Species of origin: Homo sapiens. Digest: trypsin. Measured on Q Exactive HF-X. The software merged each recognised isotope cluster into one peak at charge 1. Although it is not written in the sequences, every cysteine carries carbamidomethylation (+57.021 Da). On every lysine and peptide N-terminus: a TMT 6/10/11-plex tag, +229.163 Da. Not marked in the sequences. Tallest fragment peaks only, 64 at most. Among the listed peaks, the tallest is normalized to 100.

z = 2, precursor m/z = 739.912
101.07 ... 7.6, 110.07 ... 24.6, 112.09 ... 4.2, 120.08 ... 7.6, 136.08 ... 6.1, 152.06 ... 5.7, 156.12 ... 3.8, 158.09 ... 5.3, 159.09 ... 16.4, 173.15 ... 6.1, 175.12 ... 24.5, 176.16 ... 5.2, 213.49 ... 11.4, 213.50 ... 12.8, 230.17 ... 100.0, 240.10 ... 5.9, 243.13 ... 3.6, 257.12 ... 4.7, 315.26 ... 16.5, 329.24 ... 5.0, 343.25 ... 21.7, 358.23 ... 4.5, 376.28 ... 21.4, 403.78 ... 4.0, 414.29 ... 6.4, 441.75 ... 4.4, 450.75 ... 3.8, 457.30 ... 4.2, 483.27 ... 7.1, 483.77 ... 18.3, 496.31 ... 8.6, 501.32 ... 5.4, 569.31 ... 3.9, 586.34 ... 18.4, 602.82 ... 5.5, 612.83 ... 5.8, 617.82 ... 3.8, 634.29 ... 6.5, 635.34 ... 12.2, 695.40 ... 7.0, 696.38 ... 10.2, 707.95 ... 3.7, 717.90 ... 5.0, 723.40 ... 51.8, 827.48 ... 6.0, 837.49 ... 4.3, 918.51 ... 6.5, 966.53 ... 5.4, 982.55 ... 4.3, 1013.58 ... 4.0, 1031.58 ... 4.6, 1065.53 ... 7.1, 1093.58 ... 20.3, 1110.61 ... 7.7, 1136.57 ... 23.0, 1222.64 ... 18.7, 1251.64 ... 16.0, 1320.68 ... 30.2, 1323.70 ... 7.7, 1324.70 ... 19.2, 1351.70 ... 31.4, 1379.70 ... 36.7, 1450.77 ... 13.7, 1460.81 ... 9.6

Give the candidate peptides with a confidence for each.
{"IASSQTTIWSR": 0.99}

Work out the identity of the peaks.
mz,ion
101.07,Q immonium
112.09,R-NH3 immonium
158.09,y1-NH3
159.09,W immonium
175.12,y1
230.17,cleaved tag
315.26,a1
343.25,b1
414.29,b2
501.32,b3
918.51,b7
1013.58,b8-H2O
1031.58,b8
1065.53,y9
1136.57,y10

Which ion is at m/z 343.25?
The ion at m/z 343.25 is b1, corresponding to the first residue (I), charge 1+.

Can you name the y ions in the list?
y1, y9 and y10.